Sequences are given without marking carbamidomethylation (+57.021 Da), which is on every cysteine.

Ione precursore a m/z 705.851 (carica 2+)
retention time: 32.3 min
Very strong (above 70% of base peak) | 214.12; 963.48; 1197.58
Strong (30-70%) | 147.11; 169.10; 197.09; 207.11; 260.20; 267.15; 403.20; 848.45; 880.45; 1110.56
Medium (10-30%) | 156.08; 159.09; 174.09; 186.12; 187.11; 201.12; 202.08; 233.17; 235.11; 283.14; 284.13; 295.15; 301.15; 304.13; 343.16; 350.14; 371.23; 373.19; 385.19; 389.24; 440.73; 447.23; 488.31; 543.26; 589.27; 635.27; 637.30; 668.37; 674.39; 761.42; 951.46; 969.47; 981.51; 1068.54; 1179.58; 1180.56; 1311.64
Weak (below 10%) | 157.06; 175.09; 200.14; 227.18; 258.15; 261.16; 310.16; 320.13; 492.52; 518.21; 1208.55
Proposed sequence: VNSFDSSWVELK
ID confidence: high
Modifications: none; Elemental formula: C64H95N15O21; Monoisotopic mass: 1409.6827 Da; Matched intensity: 64%; Backbone bonds with an ion: 11 of 11; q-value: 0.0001
Interpreted peaks: 147.11 y1 | 159.09 imm W | 174.09 int. NS-CO | 186.12 a2 | 197.09 b2-NH3 | 202.08 int. NS | 207.11 int. SF-CO | 214.12 b2 | 235.11 int. SF | 260.20 y2 | 283.14 b3-H2O | 284.13 b3-NH3 | 301.15 b3 | 350.14 int. SFD | 371.23 y3-H2O | 373.19 int. SWV | 389.24 y3 | 488.31 y4 | 674.39 y5 | 761.42 y6 | 848.45 y7 | 963.48 y8 | 1110.56 y9 | 1179.58 y10-H2O | 1180.56 y10-NH3 | 1197.58 y10 | 1311.64 y11

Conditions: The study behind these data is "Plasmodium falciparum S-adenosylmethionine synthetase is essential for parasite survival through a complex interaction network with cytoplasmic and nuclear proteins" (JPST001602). Experimental condition: organism: Plasmodium falciparum; strain: NF54; extract: streptavidin pull-down of biotinylated proteins; method: nanoLC-MS/MS Orbitrap Exploris 480 DDA positive mode. Digestion protease: trypsin. Method used for fragmentation: HCD.